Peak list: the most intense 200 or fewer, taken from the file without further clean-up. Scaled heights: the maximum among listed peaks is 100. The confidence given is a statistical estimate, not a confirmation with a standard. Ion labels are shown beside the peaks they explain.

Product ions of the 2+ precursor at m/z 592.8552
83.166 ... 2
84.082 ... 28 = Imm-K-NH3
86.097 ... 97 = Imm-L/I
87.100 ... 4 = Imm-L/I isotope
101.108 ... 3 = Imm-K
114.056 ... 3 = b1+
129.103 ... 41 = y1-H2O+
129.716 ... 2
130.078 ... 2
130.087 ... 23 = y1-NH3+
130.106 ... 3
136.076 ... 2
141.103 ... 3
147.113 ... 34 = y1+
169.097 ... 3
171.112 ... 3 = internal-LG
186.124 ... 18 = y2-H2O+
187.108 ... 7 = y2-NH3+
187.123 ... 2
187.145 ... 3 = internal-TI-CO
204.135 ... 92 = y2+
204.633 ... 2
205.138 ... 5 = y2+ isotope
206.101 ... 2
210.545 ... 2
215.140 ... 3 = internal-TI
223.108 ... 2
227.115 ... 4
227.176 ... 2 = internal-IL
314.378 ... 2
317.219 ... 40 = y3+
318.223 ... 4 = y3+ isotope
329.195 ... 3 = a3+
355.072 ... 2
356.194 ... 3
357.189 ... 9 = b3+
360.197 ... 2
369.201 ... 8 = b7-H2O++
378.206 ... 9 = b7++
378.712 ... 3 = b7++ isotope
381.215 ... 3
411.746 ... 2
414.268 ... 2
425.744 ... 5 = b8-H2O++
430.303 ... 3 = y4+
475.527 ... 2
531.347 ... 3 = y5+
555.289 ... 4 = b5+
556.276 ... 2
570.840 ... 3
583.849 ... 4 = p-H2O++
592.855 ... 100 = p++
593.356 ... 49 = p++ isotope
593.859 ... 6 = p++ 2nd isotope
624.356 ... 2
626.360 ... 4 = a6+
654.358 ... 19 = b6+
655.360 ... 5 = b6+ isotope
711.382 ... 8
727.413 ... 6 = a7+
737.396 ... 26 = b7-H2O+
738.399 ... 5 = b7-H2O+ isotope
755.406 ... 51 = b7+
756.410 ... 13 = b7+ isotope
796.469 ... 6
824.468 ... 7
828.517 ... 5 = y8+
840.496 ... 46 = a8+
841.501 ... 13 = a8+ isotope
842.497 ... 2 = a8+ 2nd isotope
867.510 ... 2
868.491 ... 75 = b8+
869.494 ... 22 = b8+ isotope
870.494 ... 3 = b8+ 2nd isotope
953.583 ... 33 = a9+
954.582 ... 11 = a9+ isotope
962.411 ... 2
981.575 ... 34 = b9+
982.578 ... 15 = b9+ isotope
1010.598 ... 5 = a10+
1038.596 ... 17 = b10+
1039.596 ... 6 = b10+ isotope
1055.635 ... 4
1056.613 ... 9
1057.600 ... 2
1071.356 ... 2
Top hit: (ac)-ASRPTVTILGK [99%]
Modifications: acetylation on the N-terminus | Matched intensity: 92% | Bond coverage: 8 of 10 | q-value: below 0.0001 | Precursor neutral mass: 1183.696 Da

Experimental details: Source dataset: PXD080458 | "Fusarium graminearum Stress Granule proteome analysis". Organism: Fusarium graminearum. Sample conditions: extract: stress granule-enriched fraction. Proteins were proteolysed with trypsin. The mass spectrometer used for acquisition was Q Exactive.